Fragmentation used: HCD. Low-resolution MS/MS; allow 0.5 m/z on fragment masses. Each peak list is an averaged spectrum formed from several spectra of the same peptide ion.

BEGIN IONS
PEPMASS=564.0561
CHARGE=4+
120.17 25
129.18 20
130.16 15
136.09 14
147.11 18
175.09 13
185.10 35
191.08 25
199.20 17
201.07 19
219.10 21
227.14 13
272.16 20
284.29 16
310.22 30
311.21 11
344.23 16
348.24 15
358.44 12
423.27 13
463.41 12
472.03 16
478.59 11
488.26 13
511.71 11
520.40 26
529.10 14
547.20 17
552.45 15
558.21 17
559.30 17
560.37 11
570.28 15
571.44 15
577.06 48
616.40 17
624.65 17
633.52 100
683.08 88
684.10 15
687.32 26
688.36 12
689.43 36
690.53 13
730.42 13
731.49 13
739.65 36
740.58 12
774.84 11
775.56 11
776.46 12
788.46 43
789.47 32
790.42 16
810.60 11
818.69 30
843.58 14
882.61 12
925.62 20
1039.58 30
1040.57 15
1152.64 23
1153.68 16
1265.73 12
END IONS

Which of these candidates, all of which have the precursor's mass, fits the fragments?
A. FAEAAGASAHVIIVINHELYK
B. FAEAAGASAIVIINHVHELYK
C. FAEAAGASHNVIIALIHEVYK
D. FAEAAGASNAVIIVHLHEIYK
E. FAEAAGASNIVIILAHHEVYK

Which one? B, FAEAAGASAIVIINHVHELYK. Matching the b and y ions to the spectrum gives 13 for A, 23 for B, 11 for C, 12 for D and 10 for E.

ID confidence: secure, 99%
Matched peaks: 147.11 y1+ +K, 310.22 y2+ +Y, 423.27 y3+ +L, 552.45 y4+ +E, 689.43 y5+ +H, 788.46 y6+ +V, 925.62 y7+ +H, 463.41 y7++, 1039.58 y8+ +N, 520.40 y8++, 1152.64 y9+ +I, 577.06 y9++, 1265.73 y10+ +I, 633.52 y10++, 683.08 y11++ +V, 739.65 y12++ +I, 818.69 y14++ +SA, 882.61 y16++ +GA, 219.10 b2+ +FA, 348.24 b3+ +E, 547.20 b6+ +AAG, 776.46 b9+ +ASA, 129.18 y1-H2O+, 687.32 b8-H2O+, 191.08 a2+, 120.17 Imm-F, 136.09 Imm-Y, 688.36 b8-H2O+ isotope, 690.53 y5+ isotope, 1040.57 y8+ isotope, 1153.68 y9+ isotope